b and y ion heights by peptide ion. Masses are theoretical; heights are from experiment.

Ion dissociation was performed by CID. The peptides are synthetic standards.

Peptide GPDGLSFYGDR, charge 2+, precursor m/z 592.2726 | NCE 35
  175.119 ... 2 [y1]
  270.108 ... 12 [b3]
  290.146 ... 1 [y2]
  327.130 ... 3 [b4]
  347.167 ... 10 [y3]
  440.214 ... 20 [b5]
  510.231 ... 21 [y4]
  527.246 ... 6 [b6]
  563.762 ... 6 [y10^2]
  657.299 ... 30 [y5]
  674.314 ... 4 [b7]
  744.331 ... 100 [y6]
  837.378 ... 3 [b8]
  857.415 ... 9 [y7]
  914.437 ... 16 [y8]
  1009.426 ... 4 [b10]
  1029.464 ... 9 [y9]

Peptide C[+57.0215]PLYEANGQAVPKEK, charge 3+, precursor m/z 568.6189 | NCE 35
  251.155 ... 9 [y4^2]
  258.091 ... 14 [b2]
  276.155 ... 5 [y2]
  300.689 ... 5 [y5^2]
  336.208 ... 6 [y6^2]
  371.175 ... 23 [b3]
  400.237 ... 6 [y7^2]
  404.250 ... 5 [y3]
  428.748 ... 14 [y8^2]
  485.769 ... 12 [y9^2]
  501.303 ... 92 [y4]
  521.288 ... 43 [y10^2]
  534.238 ... 20 [b4]
  585.809 ... 63 [y11^2]
  600.372 ... 29 [y5]
  663.281 ... 22 [b5]
  667.341 ... 100 [y12^2]
  671.409 ... 52 [y6]
  714.851 ... 14 [b13^2]
  723.883 ... 72 [y13^2]
  734.318 ... 22 [b6]
  772.409 ... 22 [y14^2]
  779.372 ... 26 [b14^2]
  799.467 ... 9 [y7]
  848.361 ... 14 [b7]
  856.489 ... 5 [y8]
  905.382 ... 6 [b8]
  1033.441 ... 5 [b9]
  1104.478 ... 11 [b10]

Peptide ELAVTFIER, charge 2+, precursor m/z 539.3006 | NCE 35
  175.119 ... 2 [y1]
  243.134 ... 5 [b2]
  304.162 ... 11 [y2]
  314.171 ... 5 [b3]
  382.719 ... 2 [y6^2]
  413.239 ... 6 [b4]
  417.246 ... 15 [y3]
  418.237 ... 5 [y7^2]
  514.287 ... 3 [b5]
  564.314 ... 25 [y4]
  661.356 ... 1 [b6]
  665.362 ... 100 [y5]
  764.430 ... 11 [y6]
  835.467 ... 15 [y7]
  903.482 ... 1 [b8]

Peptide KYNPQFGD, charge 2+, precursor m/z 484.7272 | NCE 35
  191.066 ... 9 [y2]
  292.166 ... 7 [b2]
  338.135 ... 21 [y3]
  389.698 ... 26 [b6^2]
  406.208 ... 73 [b3]
  418.208 ... 13 [b7^2]
  466.193 ... 11 [y4]
  503.261 ... 2 [b4]
  563.246 ... 100 [y5]
  631.320 ... 27 [b5]
  677.289 ... 9 [y6]
  778.388 ... 21 [b6]
  835.410 ... 9 [b7]

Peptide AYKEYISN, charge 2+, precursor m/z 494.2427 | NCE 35
  220.093 ... 53 [y2]
  235.108 ... 18 [b2]
  333.177 ... 20 [y3]
  363.203 ... 10 [b3]
  384.700 ... 2 [b6^2]
  428.216 ... 3 [b7^2]
  458.724 ... 6 [y7^2]
  625.283 ... 17 [y5]
  655.309 ... 30 [b5]
  753.378 ... 78 [y6]
  768.393 ... 100 [b6]
  855.425 ... 47 [b7]
  916.441 ... 3 [y7]

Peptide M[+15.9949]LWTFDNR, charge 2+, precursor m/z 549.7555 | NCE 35
  175.119 ... 1 [y1]
  261.127 ... 22 [b2]
  289.162 ... 35 [y2]
  404.189 ... 16 [y3]
  419.696 ... 6 [y6^2]
  447.206 ... 54 [b3]
  476.238 ... 2 [y7^2]
  652.305 ... 80 [y5]
  695.322 ... 4 [b5]
  810.349 ... 18 [b6]
  838.384 ... 100 [y6]
  951.468 ... 4 [y7]